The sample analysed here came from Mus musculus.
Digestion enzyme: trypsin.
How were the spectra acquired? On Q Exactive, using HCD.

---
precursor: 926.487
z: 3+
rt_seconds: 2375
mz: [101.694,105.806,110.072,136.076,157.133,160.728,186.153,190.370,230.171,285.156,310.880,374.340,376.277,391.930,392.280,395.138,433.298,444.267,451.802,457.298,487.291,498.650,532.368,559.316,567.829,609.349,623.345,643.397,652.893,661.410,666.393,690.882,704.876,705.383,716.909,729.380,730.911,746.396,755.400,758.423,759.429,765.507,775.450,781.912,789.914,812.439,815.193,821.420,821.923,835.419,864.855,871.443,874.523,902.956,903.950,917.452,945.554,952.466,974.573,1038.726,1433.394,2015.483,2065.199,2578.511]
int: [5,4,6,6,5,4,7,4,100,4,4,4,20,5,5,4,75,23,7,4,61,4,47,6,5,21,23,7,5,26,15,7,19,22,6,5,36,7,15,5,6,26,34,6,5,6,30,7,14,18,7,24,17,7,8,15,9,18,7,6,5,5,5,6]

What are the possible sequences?
#1 [+229.1629]-VDK[+229.1629]GDSGQYTC[+57.0215]YAVNEVGK[+229.1629] (99%)

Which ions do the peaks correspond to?
imm(Y) 136.076; cleaved tag 230.171; int AVN 285.156; y1 376.277; int C[+57.0215]YA 395.138; y2 433.298; b2 444.267; b5^2 487.291; y3 532.368; b7^2 559.316; b8^2 623.345; y4-18 643.397; y4 661.410; b9^2 704.876; b9^2 isotope 705.383; b10-18^2 746.396; b10^2 755.400; y5-17 758.423; y5 775.450; y12-18^2 821.923; b11^2 835.419; y6 874.523; y14^2 902.956; y7 945.554; b13^2 952.466

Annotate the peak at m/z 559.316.
The m/z 559.316 peak is b7^2, meaning the first 7 residues (VDKGDSG), charge 2+.